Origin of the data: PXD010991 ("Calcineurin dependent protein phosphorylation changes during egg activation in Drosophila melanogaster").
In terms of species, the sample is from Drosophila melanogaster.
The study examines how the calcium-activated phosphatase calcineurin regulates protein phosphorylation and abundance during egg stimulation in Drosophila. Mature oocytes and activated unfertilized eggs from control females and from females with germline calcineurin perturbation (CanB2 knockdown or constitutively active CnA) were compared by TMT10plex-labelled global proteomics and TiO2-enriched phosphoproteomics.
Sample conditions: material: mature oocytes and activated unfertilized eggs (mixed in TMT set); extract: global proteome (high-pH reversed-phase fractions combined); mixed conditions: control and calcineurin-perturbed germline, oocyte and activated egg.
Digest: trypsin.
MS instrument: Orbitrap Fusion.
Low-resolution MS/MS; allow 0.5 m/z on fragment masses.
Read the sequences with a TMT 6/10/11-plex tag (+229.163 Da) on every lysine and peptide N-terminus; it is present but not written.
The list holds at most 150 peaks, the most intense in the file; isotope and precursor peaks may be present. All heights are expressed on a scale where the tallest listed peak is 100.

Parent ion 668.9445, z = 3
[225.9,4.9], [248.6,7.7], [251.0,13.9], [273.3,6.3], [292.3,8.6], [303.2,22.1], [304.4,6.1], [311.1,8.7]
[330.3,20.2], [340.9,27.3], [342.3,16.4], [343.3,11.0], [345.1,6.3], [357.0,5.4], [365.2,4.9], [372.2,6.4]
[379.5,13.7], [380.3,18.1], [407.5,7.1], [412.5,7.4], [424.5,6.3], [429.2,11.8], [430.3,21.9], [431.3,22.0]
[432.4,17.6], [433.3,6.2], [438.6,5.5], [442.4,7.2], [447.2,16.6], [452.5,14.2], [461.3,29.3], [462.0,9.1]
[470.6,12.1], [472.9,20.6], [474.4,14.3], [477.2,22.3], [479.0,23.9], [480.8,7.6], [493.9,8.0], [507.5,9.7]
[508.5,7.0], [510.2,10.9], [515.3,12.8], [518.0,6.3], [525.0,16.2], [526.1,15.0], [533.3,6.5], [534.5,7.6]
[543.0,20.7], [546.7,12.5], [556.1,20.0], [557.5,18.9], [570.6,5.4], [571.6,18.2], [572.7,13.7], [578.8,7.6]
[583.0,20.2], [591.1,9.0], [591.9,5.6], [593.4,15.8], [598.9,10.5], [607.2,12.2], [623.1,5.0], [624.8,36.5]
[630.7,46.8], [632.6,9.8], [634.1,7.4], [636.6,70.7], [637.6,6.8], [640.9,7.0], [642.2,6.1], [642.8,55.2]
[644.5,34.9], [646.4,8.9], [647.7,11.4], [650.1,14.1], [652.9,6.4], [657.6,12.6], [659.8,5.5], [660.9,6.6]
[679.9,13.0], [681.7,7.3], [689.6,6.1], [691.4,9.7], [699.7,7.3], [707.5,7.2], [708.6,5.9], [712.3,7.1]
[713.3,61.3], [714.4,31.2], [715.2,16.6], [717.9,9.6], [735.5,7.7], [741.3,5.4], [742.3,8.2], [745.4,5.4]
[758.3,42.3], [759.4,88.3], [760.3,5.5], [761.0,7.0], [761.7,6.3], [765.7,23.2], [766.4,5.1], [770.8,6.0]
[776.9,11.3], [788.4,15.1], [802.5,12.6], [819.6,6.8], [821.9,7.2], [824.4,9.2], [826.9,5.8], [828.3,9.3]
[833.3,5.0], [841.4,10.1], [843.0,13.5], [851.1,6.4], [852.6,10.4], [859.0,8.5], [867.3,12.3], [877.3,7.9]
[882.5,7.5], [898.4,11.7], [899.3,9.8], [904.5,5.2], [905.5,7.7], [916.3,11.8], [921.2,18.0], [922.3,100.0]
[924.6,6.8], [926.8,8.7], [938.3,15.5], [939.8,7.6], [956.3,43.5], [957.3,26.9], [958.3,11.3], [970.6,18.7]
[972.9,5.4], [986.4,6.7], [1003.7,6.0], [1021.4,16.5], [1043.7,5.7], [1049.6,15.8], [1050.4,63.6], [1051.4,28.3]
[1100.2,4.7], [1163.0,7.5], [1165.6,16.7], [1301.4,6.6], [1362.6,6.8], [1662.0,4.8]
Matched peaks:
303.2,y(2)
372.2,y(6)-H3PO4++
479.0,y(7)++
493.9,y(8)-H3PO4++
515.3,b(3)
543.0,y(8)++
583.0,b(8)++
636.6,p-H3PO4+++
713.3,y(5)
714.4,y(5) 13C
758.3,b(5)
841.4,y(6)
843.0,b(12)-H2O++
904.5,b(6)-NH3
916.3,b(13)++
921.2,b(6)
956.3,y(7)
957.3,y(7) 13C
986.4,y(8)-H3PO4
1049.6,b(7)
1362.6,y(10)
Potential peptides:
#1 NGNQDYQDQS[Phospho]NEQR [90%]
Modified residues: phosphorylation on S10; Intensity explained: 22%; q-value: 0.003; Source protein: Vitellogenin-1 (Yp1, P02843); Species: Drosophila melanogaster; Neutral mass: 2003.812 Da; Residues the ladder does not order: N1-N3, S10-E12